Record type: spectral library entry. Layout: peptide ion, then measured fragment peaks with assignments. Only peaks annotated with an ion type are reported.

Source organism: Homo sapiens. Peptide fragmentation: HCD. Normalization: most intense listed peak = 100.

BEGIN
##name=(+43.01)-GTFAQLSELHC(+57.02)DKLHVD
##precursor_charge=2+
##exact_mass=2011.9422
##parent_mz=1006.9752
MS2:
120.08:32.0 [imm. F]
202.08:23.9 [b2]
219.11:10.2 [int. FA]
237.13:25.6 [int. HV]
251.15:13.3 [int. LH]
321.16:17.4 [a3]
331.14:56.6 [b3-H2O]
347.17:19.3 [int. FAQ]
349.15:100.0 [b3]
370.17:47.2 [y3]
420.19:81.6 [b4]
541.22:11.1 [int. HC(+57.02)DK]
548.25:15.3 [b5]
611.35:11.3 [y5]
661.33:17.1 [b6]
726.38:10.2 [y6]
886.41:21.2 [y7]
1023.47:37.2 [y8]
1136.55:17.3 [y9]
1352.62:46.8 [y11]
1465.71:21.3 [y12]
1576.75:11.3 [y13-NH3]
1664.80:10.9 [y14]
END
Estimated confidence: very high